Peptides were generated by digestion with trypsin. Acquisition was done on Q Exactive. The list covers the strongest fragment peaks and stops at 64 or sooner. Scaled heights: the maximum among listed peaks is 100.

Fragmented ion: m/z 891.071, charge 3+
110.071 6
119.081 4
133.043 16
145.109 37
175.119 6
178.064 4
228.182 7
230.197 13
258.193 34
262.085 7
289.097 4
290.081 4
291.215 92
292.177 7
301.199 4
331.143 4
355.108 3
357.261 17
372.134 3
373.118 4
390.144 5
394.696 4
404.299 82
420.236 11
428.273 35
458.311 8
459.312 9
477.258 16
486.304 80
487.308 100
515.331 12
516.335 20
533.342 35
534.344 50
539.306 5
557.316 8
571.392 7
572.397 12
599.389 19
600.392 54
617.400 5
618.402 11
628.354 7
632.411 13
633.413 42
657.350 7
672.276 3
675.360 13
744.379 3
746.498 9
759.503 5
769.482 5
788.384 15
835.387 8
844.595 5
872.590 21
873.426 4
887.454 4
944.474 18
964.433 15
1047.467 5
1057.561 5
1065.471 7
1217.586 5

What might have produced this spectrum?
(itraq4)-FQGPTC(cam)ETC(cam)QTC(cam)LGVC(cam)AEHK(itraq4), very strong

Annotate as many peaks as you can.
110.071,imm(H)
133.043,imm(C(cam))
145.109,tag ion
291.215,y1
292.177,b1
331.143,int C(cam)LG
372.134,int TC(cam)Q-H2O
390.144,int TC(cam)Q
394.696,y5++
420.236,b2
428.273,y2
477.258,b3
539.306,y3-H2O
557.316,y3
628.354,y4
657.350,b5-H2O
675.360,b5
788.384,y5
835.387,b6
887.454,y6
944.474,y7
964.433,b7
1047.467,b8-H2O
1057.561,y8
1065.471,b8
1217.586,y9

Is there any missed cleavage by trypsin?
Zero missed sites.

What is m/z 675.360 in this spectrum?
The signal at m/z 675.360 is annotated b5: the first 5 residues (FQGPT), charge 1+.